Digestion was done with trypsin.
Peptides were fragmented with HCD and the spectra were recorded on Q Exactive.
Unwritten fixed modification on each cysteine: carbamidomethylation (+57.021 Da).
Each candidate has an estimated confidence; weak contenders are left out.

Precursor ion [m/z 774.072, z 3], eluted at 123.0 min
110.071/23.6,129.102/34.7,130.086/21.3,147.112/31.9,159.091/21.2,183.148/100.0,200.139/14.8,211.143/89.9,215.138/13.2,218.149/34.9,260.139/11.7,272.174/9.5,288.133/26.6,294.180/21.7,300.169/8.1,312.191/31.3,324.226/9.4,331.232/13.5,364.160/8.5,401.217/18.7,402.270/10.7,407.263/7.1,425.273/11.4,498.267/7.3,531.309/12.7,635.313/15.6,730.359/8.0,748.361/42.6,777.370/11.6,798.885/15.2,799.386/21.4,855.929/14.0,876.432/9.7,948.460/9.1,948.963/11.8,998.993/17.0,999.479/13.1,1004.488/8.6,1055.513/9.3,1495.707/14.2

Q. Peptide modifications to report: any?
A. The answer is no.

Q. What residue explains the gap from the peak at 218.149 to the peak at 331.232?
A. Gap 113.083: leucine or isoleucine (L/I), residue mass 113.084.

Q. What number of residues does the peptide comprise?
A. 20 residues in total.

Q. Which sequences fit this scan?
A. {"LPLTWLTPEHQQVMDEALAK": "99%"}

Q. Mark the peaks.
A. a2 at 183.148; b2 at 211.143; y13^2 at 748.361; y2 at 218.149; y1-H2O at 129.102; y1 at 147.112; int. PLT at 312.191; int. TW at 288.133; immonium H at 110.071; int. PLT-H2O at 294.180; y14^2 isotope at 799.386; y1-NH3 at 130.086; immonium W at 159.091; int. LTW at 401.217; y17^2 at 998.993; y11^2 at 635.313; y14^2 at 798.885; y2-H2O at 200.139; y13 at 1495.707; y3 at 331.232; int. LT at 215.138; y5 at 531.309; y16^2 isotope at 948.963; int. TW-CO at 260.139; y7 at 777.370; b4 at 425.273; y4 at 402.270; y8 at 876.432; int. WL-CO at 272.174; b3 at 324.226; y16^2 at 948.460; y9 at 1004.488; int. PEH at 364.160; int. WL at 300.169; int. PLTW at 498.267; b4-H2O at 407.263

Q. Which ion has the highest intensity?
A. At m/z 183.148: a2, corresponding to the first 2 residues (LP), charge 1+, minus CO.

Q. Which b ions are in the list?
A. b2, b3 and b4.

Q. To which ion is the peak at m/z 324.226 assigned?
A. The annotation at m/z 324.226 is b3, which stands for the first 3 residues (LPL), charge 1+.

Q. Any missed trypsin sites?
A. It has none.